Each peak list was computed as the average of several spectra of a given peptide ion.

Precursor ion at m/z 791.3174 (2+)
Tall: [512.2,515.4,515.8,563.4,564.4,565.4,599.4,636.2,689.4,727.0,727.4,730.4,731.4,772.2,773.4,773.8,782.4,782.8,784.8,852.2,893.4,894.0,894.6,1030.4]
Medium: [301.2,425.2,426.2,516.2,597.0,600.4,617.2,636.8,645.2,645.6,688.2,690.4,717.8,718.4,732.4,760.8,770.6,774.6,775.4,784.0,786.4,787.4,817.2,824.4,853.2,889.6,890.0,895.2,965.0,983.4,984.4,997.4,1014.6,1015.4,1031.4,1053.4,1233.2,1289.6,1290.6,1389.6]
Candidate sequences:
  [Acetyl]-SYGSDHYMSSSYR (99%)
Modified residues: acetylation on the N-terminus
Fragment assignments: 425.2 y3; 512.2 y4; 515.8 y8^2; 599.4 y5; 600.4 y5 M+1; 645.6 y11^2; 689.4 b6; 690.4 b6 M+1; 727.0 y12^2; 730.4 y6; 782.4 precursor-H2O^2; 852.2 b7; 853.2 b7 M+1; 893.4 y7; 983.4 b8; 984.4 b8 M+1; 1030.4 y8; 1031.4 y8 M+1; 1289.6 y11; 1290.6 y11 M+1; 1389.6 b12-H2O

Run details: Sample origin: Danio rerio. Fragmentation: CID. Fragment m/z values are accurate only to about 0.5.